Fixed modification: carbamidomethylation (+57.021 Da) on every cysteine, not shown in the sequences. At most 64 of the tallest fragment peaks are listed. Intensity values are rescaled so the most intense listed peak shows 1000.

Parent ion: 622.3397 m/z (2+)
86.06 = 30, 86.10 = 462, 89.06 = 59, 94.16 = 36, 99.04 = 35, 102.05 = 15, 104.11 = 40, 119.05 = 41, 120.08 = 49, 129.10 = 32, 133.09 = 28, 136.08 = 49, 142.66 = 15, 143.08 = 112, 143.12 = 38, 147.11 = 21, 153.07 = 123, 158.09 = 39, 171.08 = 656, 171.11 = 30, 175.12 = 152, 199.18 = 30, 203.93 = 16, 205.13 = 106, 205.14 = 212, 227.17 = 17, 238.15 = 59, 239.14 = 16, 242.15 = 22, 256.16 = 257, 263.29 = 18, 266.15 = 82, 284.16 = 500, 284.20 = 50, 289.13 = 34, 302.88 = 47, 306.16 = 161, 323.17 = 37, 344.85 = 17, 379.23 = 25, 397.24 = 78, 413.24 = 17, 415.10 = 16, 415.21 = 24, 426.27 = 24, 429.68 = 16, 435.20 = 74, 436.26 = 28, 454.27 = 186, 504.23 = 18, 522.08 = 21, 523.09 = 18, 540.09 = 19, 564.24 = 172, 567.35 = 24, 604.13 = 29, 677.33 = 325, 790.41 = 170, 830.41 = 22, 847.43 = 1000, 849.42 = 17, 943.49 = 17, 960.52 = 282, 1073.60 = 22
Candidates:
  [Acetyl]-AGLLGLLEEMR: 0.80
  something else: 0.20
Measured neutral mass: 1242.665 Da
Fragment matches: 175.12 (y1); 306.16 (y2); 435.20 (y3); 564.24 (y4); 677.33 (y5); 790.41 (y6); 847.43 (y7); 960.52 (y8); 1073.60 (y9); 171.08 (b2); 284.16 (b3); 397.24 (b4); 454.27 (b5); 567.35 (b6); 158.09 (y1-NH3); 289.13 (y2-NH3); 830.41 (y7-NH3); 415.21 (y7-H2O^2+); 943.49 (y8-NH3); 153.07 (b2-H2O); 266.15 (b3-H2O); 379.23 (b4-H2O); 436.26 (b5-H2O); 86.06 (a1); 143.08 (a2); 256.16 (a3); 426.27 (a5); 143.12 (internal-GL-CO); 171.11 (internal-GL); 199.18 (internal-LL-CO); 227.17 (internal-LL); 284.20 (internal-GLL); 413.24 (internal-GLLE); 86.10 (Imm-L/I); 102.05 (Imm-E)

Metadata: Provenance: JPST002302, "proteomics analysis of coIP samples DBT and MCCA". Taxon: Mus musculus. Sample details: treatment: anti-MCCA antibody pull-down. Enzyme: trypsin. MS2 spectra: HCD, acquired on Q Exactive.